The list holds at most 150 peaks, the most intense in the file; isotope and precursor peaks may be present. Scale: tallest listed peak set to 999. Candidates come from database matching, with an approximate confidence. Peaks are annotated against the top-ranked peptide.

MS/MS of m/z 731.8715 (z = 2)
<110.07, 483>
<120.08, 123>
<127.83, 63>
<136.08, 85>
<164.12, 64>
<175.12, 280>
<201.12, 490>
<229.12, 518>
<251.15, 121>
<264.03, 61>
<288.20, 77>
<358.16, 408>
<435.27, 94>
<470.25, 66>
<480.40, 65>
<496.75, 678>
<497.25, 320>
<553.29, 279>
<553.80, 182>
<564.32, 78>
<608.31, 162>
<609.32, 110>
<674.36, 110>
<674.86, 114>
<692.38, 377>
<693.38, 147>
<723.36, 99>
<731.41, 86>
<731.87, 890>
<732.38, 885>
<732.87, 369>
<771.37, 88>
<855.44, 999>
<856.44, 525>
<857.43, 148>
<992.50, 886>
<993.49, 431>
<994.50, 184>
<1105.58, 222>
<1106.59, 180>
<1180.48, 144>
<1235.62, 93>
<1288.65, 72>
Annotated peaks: 175.12 = y1 +R; 288.20 = y2 +I; 435.27 = y3 +F; 564.32 = y4 +E; 692.38 = y5 +Q; 855.44 = y6 +Y; 992.50 = y7 +H; 496.75 = y7^2+; 1105.58 = y8 +L; 553.29 = y8^2+; 674.36 = y10^2+ +LE; 229.12 = b2 +DL; 358.16 = b3 +E; 608.31 = b5 +LH; 771.37 = b6 +Y; 201.12 = a2; 723.36 = precursor-17^2+; 731.87 = precursor^2+; 251.15 = LH internal; 110.07 = Imm-H; 120.08 = Imm-F; 136.08 = Imm-Y; 497.25 = y7^2+ iso1; 553.80 = y8^2+ iso1; 609.32 = b5 iso1; 693.38 = y5 iso1; 856.44 = y6 iso1; 857.43 = y6 iso2; 993.49 = y7 iso1; 994.50 = y7 iso2; 1106.59 = y8 iso1
Assignment: DLELHYQEFIR [high, 99%]
Formula: C67H99N17O20
Monoisotopic mass: 1461.7252 Da
Backbone bonds with an ion: 10 of 10
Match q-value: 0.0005
Protein: Desmoplakin (DSP, P15924)
Protein positions: 582-592
Taxon: Homo sapiens
Observed mass: 1461.728 Da
Peptide ends: one end was not made by the enzyme
Residues whose order the peaks leave open: none

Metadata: The sample material stems from Homo sapiens. The protease here was trypsin. Fragmentation was carried out by HCD, with Orbitrap Exploris 480 as the instrument.